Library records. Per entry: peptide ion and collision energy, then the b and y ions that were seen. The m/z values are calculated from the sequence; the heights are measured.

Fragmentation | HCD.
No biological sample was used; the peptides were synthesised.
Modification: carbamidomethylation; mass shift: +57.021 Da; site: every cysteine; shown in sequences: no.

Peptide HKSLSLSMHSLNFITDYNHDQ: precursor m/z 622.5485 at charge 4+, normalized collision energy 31
147.076	2	y1
262.103	2	y2
266.161	13	b2
277.158	1	b5++
338.638	1	y5++
353.193	1	b3
399.162	17	y3
407.885	1	b11+++
445.899	11	b12+++
446.675	6	y7++
466.277	2	b4
494.922	3	b13+++
511.266	6	b9++
513.205	12	y4
553.309	1	b5
554.782	8	b10++
566.299	7	b15+++
611.324	11	b11++
666.393	2	b6
668.346	100	b12++
676.269	18	y5
741.880	91	b13++
791.295	23	y6
798.422	7	b14++
884.466	3	b8
892.343	74	y7
906.459	2	b16++
1005.427	3	y8
1021.525	2	b9

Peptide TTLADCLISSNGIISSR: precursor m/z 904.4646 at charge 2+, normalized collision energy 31
175.119	3	y1
203.103	10	b2
262.151	6	y2
316.187	9	b3
349.183	28	y3
387.224	7	b4
462.267	19	y4
502.251	8	b5
575.351	3	y5
632.373	10	y6
662.281	5	b6
746.416	12	y7
775.365	7	b7
803.417	1	y15++
833.448	25	y8
888.450	3	b8
920.480	100	y9
975.482	1	b9
1033.564	56	y10
1146.648	20	y11
1233.578	1	b12
1306.678	16	y12
1421.705	18	y13
1492.742	12	y14
1605.827	2	y15

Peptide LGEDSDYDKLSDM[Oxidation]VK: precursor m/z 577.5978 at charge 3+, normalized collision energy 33
147.113	52	y1
171.113	35	b2
246.181	11	y2
300.155	7	b3
393.217	11	y3
418.731	5	y7++
508.244	33	y4
557.776	14	y9++
595.276	23	y5
615.290	9	y10++
658.806	29	y11++
708.360	15	y6
716.319	30	y12++
780.840	22	y13++
809.351	100	y14++
836.455	10	y7
951.482	7	y8
1023.427	6	b9